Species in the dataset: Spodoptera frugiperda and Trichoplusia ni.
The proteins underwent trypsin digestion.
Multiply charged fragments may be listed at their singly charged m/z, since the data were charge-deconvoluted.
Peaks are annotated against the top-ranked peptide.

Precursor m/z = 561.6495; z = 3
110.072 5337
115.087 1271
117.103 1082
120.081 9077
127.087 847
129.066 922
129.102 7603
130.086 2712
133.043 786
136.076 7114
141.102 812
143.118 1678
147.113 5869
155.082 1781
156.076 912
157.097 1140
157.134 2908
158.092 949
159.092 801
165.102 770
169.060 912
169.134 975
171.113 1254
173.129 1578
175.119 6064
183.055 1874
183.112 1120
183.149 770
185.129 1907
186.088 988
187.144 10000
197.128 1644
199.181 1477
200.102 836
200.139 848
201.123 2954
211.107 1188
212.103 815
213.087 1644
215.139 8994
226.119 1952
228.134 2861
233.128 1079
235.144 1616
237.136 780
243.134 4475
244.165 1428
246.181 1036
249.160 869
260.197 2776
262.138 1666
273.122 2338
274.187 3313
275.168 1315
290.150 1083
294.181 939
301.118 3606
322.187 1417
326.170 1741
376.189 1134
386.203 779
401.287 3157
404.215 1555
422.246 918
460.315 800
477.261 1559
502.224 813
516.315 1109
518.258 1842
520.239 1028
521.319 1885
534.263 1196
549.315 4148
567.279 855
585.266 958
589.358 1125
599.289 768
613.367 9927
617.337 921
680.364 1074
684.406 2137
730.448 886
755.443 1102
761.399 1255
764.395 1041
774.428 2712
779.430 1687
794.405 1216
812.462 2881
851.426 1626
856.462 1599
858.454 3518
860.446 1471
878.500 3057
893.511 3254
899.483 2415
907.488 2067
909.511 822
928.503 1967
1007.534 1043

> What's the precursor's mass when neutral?
In daltons, 1681.927, from (m/z − 1.00728) × 3.

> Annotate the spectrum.
y1 175.119 | y3 401.287 | y4 516.315 | y5 613.367 | y6 684.406 | y7 755.443 | y8 812.462 | y9 909.511 | b2 200.102 | b5 549.315 | b8 774.428 | b10 928.503 | y1-NH3 158.092 | a5 521.319 | internal-GPG 212.103 | internal-PAG 226.119 | internal-PDL 326.170 | imm. H 110.072

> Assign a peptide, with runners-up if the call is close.
AQIHVPAGPGAAPDLLR
Conf.: 99%

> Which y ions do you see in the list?
y1, y3, y4, y5, y6, y7, y8 and y9.

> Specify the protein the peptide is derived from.
DNA ligase (LOC118277500, A0A9R0DSC9, Spodoptera frugiperda), residues 539 to 555.

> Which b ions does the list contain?
b2, b5, b8 and b10.

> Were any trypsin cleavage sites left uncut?
It has none.